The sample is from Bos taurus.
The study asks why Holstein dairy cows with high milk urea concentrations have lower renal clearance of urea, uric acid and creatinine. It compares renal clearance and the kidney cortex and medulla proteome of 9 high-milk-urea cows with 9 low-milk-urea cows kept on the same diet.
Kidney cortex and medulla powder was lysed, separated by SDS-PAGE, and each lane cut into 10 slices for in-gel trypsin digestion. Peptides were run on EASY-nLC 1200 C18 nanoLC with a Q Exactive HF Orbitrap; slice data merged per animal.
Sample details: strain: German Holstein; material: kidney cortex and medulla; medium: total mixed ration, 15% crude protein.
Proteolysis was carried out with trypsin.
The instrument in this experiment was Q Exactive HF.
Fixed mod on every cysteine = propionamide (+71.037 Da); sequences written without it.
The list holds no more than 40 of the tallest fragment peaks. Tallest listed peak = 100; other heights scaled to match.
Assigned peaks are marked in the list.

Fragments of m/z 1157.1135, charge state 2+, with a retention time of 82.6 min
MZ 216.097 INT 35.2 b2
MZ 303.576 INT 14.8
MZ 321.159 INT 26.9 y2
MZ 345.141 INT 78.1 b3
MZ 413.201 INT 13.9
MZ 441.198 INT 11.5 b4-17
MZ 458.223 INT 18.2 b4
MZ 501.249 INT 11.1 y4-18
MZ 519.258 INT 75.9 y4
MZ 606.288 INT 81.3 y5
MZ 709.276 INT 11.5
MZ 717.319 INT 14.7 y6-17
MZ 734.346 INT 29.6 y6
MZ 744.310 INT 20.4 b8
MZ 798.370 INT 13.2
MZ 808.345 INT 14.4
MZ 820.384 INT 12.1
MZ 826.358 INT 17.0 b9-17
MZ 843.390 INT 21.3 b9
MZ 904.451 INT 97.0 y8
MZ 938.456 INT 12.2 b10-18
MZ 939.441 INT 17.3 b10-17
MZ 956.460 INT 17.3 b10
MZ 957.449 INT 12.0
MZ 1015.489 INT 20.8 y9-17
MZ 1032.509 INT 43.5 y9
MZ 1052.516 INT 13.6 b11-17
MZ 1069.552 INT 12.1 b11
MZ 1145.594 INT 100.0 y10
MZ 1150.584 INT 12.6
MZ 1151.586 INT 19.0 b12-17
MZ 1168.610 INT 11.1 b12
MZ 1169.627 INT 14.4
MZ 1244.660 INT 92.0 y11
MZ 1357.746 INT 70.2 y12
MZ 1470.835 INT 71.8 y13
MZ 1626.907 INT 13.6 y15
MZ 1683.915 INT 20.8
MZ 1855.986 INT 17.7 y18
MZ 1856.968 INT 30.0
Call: TNELGDGGVLLVLQGLQSPTCK (0.99)
Theoretical neutral mass: 2312.2046 Da
Mass error: +3.4 ppm
Intensity explained: 86%
Cleavages seen: 15 of 21
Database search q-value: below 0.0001
Protein: Ribonuclease inhibitor (RNH1, A0AAA9SSX1)
Residues: 134-155
Precursor neutral mass: 2312.212 Da